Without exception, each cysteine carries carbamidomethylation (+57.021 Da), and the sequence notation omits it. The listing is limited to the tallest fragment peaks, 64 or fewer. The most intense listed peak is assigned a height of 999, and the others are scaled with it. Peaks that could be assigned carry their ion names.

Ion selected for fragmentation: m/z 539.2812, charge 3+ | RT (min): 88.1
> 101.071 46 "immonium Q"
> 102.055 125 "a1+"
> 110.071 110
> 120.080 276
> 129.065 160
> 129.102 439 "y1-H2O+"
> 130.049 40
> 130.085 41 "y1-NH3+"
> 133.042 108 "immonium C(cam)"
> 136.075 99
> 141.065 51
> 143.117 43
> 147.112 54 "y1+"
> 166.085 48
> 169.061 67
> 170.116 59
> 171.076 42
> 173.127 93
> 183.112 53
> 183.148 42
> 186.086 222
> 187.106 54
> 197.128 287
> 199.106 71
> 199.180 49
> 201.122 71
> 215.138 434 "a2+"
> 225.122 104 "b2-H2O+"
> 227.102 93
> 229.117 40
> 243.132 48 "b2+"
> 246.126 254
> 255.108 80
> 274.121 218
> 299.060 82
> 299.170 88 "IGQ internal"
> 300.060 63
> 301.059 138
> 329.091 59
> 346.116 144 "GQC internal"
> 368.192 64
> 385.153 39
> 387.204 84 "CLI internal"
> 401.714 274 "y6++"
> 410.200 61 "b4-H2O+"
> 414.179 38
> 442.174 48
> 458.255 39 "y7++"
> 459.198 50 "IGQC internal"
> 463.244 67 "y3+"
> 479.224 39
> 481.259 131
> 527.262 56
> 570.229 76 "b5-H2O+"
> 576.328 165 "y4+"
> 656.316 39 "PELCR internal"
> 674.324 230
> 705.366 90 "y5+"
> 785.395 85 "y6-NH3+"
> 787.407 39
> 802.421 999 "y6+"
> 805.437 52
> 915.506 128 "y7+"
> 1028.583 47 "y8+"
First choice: EIGQCLIPELCRK
Confidence in the match: confident
Competing matches: none in contention
Mods: only the fixed ones | Elemental formula: C68H118N20O21S2 | Cleavages seen: 8 of 12 | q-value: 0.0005 | Protein's organism: Bacillus subtilis | Observed mass: 1614.822 Da | Specificity: one end was not made by the enzyme | Stretches of unproven order: E1-I2, G3-C5, C11-R12

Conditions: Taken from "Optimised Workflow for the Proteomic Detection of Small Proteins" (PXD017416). Organism: Bacillus subtilis subsp. subtilis str. 168. Recorded for this sample: strain: 168 trp+; material: cells (intracellular proteins); extract: Lys-C digest; method: Q Exactive, HCD. Method used for fragmentation: HCD.